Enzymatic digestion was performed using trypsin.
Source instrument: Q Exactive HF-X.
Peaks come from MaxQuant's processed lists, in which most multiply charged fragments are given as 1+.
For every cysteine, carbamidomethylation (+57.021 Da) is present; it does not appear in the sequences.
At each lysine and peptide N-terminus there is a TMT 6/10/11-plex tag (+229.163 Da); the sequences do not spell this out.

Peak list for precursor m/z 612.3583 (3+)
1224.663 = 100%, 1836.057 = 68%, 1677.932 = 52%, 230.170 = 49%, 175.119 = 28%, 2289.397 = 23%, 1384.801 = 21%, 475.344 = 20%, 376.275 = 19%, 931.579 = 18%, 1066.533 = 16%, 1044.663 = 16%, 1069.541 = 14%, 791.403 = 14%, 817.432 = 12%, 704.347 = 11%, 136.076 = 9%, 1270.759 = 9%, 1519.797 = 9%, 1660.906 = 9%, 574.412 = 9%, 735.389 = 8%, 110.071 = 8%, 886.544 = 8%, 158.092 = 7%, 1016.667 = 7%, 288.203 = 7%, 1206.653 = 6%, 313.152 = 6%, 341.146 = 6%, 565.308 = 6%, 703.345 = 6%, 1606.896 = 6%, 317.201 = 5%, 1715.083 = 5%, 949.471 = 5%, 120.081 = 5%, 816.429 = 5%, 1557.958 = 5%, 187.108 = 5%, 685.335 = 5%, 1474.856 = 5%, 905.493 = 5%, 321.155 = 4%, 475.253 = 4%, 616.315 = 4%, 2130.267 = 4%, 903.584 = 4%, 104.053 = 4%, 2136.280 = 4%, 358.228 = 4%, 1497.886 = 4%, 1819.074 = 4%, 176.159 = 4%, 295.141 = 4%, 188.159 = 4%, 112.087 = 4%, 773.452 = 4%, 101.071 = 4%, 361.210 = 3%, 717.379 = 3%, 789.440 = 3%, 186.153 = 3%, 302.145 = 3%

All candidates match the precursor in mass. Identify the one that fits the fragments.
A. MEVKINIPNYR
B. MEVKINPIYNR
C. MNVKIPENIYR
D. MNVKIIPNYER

The answer is MNVKIPENIYR, option C.

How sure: secure
Marked peaks: {"y1": 175.119, "y4": 565.308, "y6": 791.403, "y10": 1474.856, "b1": 361.210, "b2": 475.253, "b4": 931.579, "b5": 1044.663, "b7": 1270.759, "b8": 1384.801, "b9": 1497.886, "y1-NH3": 158.092, "y2-NH3": 321.155, "a4": 903.584, "a5": 1016.667, "int PEN": 341.146, "immonium M": 104.053, "immonium R-NH3": 112.087, "immonium Y": 136.076, "whole tag": 230.170}